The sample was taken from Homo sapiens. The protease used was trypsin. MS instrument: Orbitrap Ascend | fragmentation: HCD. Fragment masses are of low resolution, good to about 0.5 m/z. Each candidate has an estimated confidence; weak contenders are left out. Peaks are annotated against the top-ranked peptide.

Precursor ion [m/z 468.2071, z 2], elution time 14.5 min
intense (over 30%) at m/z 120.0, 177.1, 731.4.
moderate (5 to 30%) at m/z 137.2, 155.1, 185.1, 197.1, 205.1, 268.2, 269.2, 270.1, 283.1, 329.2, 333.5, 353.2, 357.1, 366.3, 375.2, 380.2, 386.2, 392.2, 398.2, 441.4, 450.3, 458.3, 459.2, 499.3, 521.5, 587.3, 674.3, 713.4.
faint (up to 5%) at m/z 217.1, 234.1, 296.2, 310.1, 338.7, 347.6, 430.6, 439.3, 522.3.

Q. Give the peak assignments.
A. y1 185.1, y3 329.2, y4 458.3, y5 587.3, y6 674.3, y7 731.4, y7++ 366.3, b2 205.1, y7-H2O 713.4, a2 177.1, a3 234.1, a5 450.3, F immonium 120.0

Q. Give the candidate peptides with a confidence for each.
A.
  GFGSEEGSR[Label:13C(6)15N(4)] | secure

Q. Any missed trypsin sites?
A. No, none.

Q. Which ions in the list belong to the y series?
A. y1, y3, y4, y5, y6 and y7.